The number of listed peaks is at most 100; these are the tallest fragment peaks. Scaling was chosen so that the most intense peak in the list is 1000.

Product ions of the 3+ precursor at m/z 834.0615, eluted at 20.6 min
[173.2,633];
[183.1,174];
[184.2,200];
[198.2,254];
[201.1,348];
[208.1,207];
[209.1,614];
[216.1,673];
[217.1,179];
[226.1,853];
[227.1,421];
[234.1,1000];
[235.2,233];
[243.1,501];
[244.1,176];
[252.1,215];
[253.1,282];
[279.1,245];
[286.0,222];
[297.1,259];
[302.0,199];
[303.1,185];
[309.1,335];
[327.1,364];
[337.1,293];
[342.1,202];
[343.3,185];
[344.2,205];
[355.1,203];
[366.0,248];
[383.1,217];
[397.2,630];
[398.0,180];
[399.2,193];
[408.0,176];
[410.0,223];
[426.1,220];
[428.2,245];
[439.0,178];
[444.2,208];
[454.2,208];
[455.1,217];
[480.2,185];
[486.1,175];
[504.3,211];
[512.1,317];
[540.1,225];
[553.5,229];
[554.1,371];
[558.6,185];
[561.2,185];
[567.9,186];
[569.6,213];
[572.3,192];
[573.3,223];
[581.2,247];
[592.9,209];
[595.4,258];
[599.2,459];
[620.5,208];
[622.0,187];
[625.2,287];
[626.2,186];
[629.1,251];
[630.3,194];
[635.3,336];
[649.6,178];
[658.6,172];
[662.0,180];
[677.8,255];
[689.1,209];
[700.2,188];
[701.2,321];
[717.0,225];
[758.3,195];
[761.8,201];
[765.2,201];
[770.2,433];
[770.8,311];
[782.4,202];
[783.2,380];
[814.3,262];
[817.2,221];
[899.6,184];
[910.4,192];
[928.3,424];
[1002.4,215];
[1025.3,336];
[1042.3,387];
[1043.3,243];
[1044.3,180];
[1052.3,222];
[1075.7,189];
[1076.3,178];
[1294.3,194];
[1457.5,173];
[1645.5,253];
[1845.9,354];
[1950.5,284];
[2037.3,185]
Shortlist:
1. VTNKKGNTSLYDHNNNTSDYSK (0.99)
Modifications: none
Chemical formula: C104H162N32O40
Calculated monoisotopic mass: 2499.1626 Da
Share of listed intensity explained: 24%
Bond coverage: 12 of 21
Precursor neutral mass: 2499.163 Da
Stretches of unproven order: V1-T2, N3-G6, N7-L10, D12-H13, S21-K22
Marked peaks: 234.1 is y2, 173.2 is a2, 397.2 is y3, 599.2 is y5, 928.3 is y8, 1042.3 is y9, 201.1 is b2, 512.1 is y4, 625.2 is y16+++, 814.3 is y7, 297.1 is b3-H2O, 1043.3 is y9 isotope, 553.5 is y14+++ or b5-H2O, 1052.3 is b19++, 1294.3 is y11, 700.2 is y6, 183.1 is b2-H2O, 1457.5 is y12

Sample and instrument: Organism: Escherichia coli. Experimental condition: material: cells. The proteins underwent trypsin digestion. Run on Orbitrap Fusion Lumos. Fragment masses are of low resolution, good to about 0.5 m/z.